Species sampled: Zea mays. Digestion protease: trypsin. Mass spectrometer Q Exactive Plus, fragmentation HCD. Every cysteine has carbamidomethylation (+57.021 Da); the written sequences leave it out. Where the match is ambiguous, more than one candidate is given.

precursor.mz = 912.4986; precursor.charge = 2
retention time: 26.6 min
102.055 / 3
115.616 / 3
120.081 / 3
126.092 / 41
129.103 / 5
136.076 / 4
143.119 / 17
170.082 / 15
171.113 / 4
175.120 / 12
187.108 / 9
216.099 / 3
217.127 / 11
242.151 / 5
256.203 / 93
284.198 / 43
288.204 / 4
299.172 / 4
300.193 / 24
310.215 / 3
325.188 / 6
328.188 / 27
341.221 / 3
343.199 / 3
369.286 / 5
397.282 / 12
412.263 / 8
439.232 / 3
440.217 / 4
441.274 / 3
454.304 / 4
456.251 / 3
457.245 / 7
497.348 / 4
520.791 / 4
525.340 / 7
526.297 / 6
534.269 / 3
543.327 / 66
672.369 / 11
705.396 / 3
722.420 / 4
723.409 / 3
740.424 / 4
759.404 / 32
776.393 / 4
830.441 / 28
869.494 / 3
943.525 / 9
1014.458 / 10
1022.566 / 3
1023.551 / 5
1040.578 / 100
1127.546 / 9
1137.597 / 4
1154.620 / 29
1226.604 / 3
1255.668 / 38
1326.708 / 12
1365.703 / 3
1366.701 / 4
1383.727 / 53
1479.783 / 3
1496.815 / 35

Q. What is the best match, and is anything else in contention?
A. K(mal)IIGATNPLASEPGTIR
Match confidence: 0.99
Also possible: none in contention

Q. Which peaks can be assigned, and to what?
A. immonium E (102.055), internal IG-CO (143.119), internal IG (171.113), y1 (175.120), a1 (187.108), internal TN (216.099), internal IGA (242.151), internal IIG (284.198), y2 (288.204), a2 (300.193), internal NPL (325.188), b2 (328.188), internal IGAT (343.199), b3 (441.274), y10++ (520.791), y5-NH3 (526.297), y5 (543.327), y6 (672.369), y7 (759.404), y8 (830.441), y9 (943.525), y10-H2O (1022.566), y10-NH3 (1023.551), y10 (1040.578), y11-NH3 (1137.597), y11 (1154.620), y12 (1255.668), y13 (1326.708), y14-NH3 (1366.701), y14 (1383.727), y15-NH3 (1479.783), y15 (1496.815)

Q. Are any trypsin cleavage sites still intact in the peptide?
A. Missed cleavages: none.